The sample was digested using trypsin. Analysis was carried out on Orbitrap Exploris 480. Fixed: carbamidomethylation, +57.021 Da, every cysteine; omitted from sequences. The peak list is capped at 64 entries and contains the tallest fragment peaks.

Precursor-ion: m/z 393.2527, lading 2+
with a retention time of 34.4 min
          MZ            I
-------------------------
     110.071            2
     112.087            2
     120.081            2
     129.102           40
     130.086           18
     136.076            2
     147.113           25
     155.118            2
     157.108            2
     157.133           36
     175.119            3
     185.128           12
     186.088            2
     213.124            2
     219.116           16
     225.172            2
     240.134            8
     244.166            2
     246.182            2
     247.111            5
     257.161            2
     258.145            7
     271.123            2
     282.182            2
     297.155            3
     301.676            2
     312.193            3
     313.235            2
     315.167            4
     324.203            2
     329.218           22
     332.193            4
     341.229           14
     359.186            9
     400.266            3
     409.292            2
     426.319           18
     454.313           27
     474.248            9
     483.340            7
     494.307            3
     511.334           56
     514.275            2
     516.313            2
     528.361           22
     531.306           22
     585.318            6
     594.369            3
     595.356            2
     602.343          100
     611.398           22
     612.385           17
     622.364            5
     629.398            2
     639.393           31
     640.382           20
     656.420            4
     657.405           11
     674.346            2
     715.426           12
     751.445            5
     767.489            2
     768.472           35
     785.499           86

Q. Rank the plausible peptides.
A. RLAIGQK - firm

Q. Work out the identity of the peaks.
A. {"147.113": "y1", "332.193": "y3", "516.313": "y5", "629.398": "y6", "341.229": "b3", "454.313": "b4", "511.334": "b5", "639.393": "b6", "129.102": "y1-H2O", "130.086": "y1-NH3", "257.161": "y2-H2O", "258.145": "y2-NH3", "315.167": "y3-NH3", "324.203": "b3-NH3", "494.307": "b5-NH3", "622.364": "b6-NH3", "313.235": "a3", "426.319": "a4", "483.340": "a5", "611.398": "a6", "785.499": "parent", "112.087": "Imm-R-NH3"}

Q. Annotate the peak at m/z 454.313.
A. That's b4 at m/z 454.313, in other words the first 4 residues (RLAI), charge 1+.

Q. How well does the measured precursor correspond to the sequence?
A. By calculation the m/z is 393.2532, which means an error of -1.4 ppm.

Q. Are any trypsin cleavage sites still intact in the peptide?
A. 1, namely after R1.